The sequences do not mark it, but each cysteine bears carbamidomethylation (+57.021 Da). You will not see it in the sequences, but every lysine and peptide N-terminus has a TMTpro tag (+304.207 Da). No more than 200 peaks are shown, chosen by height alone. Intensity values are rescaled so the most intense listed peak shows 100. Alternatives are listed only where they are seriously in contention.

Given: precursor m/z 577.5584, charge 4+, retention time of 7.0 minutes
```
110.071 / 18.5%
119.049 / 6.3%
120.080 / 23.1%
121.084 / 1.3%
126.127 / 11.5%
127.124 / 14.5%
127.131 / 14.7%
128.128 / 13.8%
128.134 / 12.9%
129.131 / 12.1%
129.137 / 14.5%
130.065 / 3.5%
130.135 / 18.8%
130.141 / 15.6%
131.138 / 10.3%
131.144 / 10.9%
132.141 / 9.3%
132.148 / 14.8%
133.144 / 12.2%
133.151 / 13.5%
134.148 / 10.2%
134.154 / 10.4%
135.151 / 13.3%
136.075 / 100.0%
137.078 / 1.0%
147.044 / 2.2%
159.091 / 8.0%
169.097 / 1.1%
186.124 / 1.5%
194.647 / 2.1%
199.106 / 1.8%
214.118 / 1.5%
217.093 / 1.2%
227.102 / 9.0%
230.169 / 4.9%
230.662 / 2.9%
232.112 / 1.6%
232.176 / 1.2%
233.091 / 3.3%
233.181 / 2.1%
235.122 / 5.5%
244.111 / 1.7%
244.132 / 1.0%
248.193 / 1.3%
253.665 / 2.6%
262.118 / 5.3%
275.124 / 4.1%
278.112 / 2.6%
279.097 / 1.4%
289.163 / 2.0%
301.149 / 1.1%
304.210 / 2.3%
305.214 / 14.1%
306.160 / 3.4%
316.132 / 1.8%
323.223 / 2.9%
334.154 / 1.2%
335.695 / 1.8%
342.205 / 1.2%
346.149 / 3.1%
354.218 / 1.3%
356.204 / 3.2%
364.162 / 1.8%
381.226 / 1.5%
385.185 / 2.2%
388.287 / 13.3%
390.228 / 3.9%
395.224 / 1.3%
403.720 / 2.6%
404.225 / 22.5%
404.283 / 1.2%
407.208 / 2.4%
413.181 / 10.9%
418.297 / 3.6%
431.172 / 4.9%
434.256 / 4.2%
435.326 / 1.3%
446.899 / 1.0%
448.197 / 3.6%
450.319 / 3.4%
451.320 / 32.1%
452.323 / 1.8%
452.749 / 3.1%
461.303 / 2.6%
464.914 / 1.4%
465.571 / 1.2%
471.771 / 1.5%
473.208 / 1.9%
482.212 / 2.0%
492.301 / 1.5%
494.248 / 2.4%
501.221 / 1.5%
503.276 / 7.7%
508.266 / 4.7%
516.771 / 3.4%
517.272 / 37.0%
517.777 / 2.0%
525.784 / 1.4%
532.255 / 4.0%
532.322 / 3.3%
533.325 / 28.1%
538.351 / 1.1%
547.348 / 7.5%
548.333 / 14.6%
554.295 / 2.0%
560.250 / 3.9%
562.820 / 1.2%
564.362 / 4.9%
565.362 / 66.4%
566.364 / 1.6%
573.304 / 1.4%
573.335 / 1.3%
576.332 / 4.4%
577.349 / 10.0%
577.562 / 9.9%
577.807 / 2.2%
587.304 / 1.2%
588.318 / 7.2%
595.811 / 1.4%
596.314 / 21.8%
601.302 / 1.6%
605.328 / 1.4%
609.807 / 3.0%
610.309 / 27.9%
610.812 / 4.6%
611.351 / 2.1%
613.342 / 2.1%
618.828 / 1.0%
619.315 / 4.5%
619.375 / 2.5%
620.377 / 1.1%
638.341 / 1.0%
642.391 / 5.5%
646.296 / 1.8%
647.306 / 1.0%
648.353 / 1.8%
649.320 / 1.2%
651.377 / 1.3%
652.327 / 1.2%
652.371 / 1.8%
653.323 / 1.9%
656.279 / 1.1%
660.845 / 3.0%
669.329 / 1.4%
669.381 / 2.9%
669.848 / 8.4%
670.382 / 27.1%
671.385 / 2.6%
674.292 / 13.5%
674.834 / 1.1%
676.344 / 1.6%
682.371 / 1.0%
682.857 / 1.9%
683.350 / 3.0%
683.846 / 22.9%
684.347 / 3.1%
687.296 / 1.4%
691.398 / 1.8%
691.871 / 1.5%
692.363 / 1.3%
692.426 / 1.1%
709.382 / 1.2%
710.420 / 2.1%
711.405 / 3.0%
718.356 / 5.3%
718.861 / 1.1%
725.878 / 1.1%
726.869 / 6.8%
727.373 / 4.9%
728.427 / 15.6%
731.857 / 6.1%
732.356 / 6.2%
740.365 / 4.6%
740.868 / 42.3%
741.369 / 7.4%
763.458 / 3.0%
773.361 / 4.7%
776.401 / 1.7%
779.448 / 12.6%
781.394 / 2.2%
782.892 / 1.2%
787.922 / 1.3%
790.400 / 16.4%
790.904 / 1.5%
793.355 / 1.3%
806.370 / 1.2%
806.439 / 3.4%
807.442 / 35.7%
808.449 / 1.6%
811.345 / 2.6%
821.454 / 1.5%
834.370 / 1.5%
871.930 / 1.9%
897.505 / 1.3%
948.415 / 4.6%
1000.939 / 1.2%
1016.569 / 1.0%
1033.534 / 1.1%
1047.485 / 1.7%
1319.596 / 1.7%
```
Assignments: 451.320 y1, 565.362 y2, 728.427 y3, 418.297 b1, 533.325 b2, 670.382 b3, 335.695 b3++, 807.442 b4, 404.225 b4++, 452.749 b5++, 1033.534 b6, 517.272 b6++, 610.309 b7++, 407.208 b7+++, 683.846 b8++, 740.868 b9++, 494.248 b9+++, 790.400 b10++, 871.930 b11++, 547.348 y2-H2O, 548.333 y2-NH3, 711.405 y3-NH3, 356.204 y3-NH3++, 652.371 b3-H2O, 508.266 b6-H2O++, 601.302 b7-H2O++, 674.834 b8-H2O++, 731.857 b9-H2O++, 732.356 b9-NH3++, 781.394 b10-H2O++, 642.391 a3, 779.448 a4, 573.304 precursor-NH3++++, 577.562 precursor++++, 186.124 int. NV-CO, 199.106 int. PE-CO, 214.118 int. NV, 227.102 int. PE, 262.118 int. FN, 275.124 int. HH, 278.112 int. YN, 306.160 int. WF-CO, 334.154 int. WF, 346.149 int. HPE-H2O, 364.162 int. HPE, 413.181 int. PEW, 448.197 int. WFN, 501.221 int. HHPE, 560.250 int. PEWF, 674.292 int. PEWFN, 773.361 int. PEWFNV, 110.071 Imm-H, 120.080 Imm-F, 136.075 Imm-Y, 159.091 Imm-W, 305.214 tag ion, 126.127 reporter, 127.124 reporter, 127.131 reporter, 128.128 reporter, 128.134 reporter, 129.131 reporter, 129.137 reporter, 130.135 reporter, 130.141 reporter, 131.138 reporter, 131.144 reporter, 132.141 reporter, 132.148 reporter, 133.144 reporter, 133.151 reporter, 134.148 reporter, 134.154 reporter, 135.151 reporter, 121.084 Imm-F M+1, 137.078 Imm-Y M+1, 452.323 y1 M+1, 517.777 b6++ M+1, 566.364 y2 M+1, 577.807 precursor++++ M+1, 610.812 b7++ M+1, 671.385 b3 M+1, 684.347 b8++ M+1, 741.369 b9++ M+1, 790.904 b10++ M+1, 808.449 b4 M+1
Ranked matches:
1) LDHHPEWFNVYNK, near certain, 99%
Elemental formula: C96[13C]14H157N23[15N]4O27
Monoisotopic mass: 2306.2093 Da
Bonds covered: 12 of 12
From protein: Pterin-4-alpha-carbinolamine dehydratase (PCBD1, P61457)
Position in protein: 60-72

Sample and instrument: The sample is from Homo sapiens. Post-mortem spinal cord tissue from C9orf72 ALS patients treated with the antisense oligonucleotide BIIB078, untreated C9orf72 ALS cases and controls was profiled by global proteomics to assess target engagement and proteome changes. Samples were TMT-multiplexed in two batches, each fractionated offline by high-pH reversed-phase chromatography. Enzymatic digestion was performed using trypsin. The measurements used Orbitrap Astral as the mass spectrometer and HCD for fragmentation.